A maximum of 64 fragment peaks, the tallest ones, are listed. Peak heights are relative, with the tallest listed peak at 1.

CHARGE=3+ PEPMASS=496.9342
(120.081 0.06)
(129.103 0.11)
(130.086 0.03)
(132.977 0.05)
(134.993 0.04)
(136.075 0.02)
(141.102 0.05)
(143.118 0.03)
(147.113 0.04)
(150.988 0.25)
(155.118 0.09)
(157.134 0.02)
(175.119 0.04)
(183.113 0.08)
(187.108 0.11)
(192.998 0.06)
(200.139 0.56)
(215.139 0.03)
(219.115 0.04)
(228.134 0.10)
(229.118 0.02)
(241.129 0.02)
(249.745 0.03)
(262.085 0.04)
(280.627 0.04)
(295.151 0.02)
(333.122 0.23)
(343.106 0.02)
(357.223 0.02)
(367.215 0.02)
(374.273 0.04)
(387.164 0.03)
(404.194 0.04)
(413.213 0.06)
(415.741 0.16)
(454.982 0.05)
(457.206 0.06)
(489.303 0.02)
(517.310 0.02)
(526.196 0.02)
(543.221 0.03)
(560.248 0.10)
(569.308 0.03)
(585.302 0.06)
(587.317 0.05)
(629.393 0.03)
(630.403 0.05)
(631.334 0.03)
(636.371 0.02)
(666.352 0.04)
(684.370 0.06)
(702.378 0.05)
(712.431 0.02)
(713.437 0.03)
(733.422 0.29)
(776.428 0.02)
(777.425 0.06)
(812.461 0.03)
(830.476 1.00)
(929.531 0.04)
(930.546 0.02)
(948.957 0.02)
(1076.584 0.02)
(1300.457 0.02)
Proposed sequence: NIANM(ox)VPPFDKVK (almost certain, 99%)
Molecular formula: C67H109N17O19S | Calculated monoisotopic mass: 1487.7806 Da | Mass error: +0.1 ppm | Cleavages seen: 9 of 12 | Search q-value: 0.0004 | Neutral mass: 1487.781 Da
Annotated peaks: y_1 147.113, y_3 374.273, y_4 489.303, y_5 636.371, y_6 733.422, y_6²⁺ 367.215, y_7 830.476, y_7²⁺ 415.741, y_9 1076.584, y_11²⁺ 631.334, b_2 228.134, b_4 413.213, b_5 560.248, y_1-H2O 129.103, y_1-NH3 130.086, y_7-H2O 812.461, b_5-NH3 543.221, a_2 200.139, internal NM(ox) 262.085, internal ANM(ox) 333.122, internal PPFD 457.206, internal PPFDK 585.302, internal PFDKV 587.317, internal PPFDKV 684.370, imm(F) 120.081

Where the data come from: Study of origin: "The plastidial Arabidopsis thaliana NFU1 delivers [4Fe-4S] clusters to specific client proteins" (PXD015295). Organism: Arabidopsis thaliana. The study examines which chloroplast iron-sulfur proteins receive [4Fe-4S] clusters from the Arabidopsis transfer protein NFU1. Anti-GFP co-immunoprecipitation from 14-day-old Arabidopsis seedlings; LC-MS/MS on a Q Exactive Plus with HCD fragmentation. Sample details: material: seedlings; time: 14 days; extract: anti-GFP co-immunoprecipitate. Digestion: trypsin. Processing: isotope clusters collapsed and converted to charge 1; other peaks left as measured.